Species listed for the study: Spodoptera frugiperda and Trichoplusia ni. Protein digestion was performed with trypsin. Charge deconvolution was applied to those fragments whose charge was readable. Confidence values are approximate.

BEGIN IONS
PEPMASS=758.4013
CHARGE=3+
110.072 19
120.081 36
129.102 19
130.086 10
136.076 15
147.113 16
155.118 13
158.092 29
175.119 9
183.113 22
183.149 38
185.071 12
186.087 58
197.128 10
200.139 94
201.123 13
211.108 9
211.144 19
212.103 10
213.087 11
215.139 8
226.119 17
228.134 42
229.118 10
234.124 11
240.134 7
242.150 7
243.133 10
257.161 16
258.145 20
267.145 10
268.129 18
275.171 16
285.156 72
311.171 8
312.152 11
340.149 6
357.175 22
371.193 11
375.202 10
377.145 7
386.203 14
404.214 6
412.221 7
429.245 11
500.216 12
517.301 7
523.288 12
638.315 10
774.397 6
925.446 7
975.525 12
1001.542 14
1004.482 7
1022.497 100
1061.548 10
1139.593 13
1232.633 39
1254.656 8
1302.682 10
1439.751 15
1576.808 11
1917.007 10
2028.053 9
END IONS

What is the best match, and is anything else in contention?
NLELQVHHLQSSLEQLEQK (99%)

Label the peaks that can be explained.
200.139 a2 | 228.134 b2 | 357.175 b3 | 258.145 y2-NH3 | 129.102 y1-H2O | 110.072 imm H | 147.113 y1 | 275.171 y2 | 257.161 y2-H2O | 1439.751 y12 | 386.203 y3-H2O | 1576.808 y13 | 371.193 internal ELQ | 1061.548 y9 | 1302.682 y11 | 1917.007 y16 | 130.086 y1-NH3 | 211.108 b2-NH3 | 2028.053 y17-H2O | 517.301 y4 | 404.214 y3 | 340.149 b3-NH3 | 774.397 y6

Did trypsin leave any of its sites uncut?
No, none.

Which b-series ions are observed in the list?
b2 and b3.

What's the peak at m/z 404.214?
Assignment for m/z 404.214: y3, i.e. the last 3 residues (EQK), charge 1+.